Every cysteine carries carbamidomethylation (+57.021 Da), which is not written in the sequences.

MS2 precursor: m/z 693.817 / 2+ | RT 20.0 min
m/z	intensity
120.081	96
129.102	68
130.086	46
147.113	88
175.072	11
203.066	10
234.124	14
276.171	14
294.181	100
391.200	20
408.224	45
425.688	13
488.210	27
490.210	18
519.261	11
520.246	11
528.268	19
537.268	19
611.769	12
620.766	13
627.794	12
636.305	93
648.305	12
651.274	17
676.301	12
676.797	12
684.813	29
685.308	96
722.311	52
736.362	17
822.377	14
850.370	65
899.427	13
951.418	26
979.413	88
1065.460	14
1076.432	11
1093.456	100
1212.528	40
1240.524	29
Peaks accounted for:
ion	m/z
imm(F)	120.081
y1-H2O	129.102
y1-NH3	130.086
y1	147.113
a2	175.072
b2	203.066
y2-H2O	276.171
y2	294.181
y3-NH3	391.200
y3	408.224
b7^2	425.688
b4	488.210
b8^2	490.210
y4-H2O	519.261
y4-NH3	520.246
y8^2	528.268
y4	537.268
b10^2	620.766
y10-NH3^2	627.794
y10^2	636.305
y5-NH3	648.305
b5	651.274
parent-H2O^2	684.813
parent-NH3^2	685.308
b6	722.311
y6	736.362
a7	822.377
b7	850.370
y7	899.427
a8	951.418
b8	979.413
a9	1065.460
b9-NH3	1076.432
b9	1093.456
a10	1212.528
b10	1240.524
Shortlist:
* DSERYAQENFK 99%
Modified residues: none
Elemental formula: C59H87N17O22
Share of listed intensity explained: 96%
Backbone bonds with an ion: 10 of 10
Observed mass: 1385.619 Da
Order taken from the database: none

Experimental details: Recorded for this sample: run type: standard. Precursors were fragmented using HCD. Source: synthetic peptides.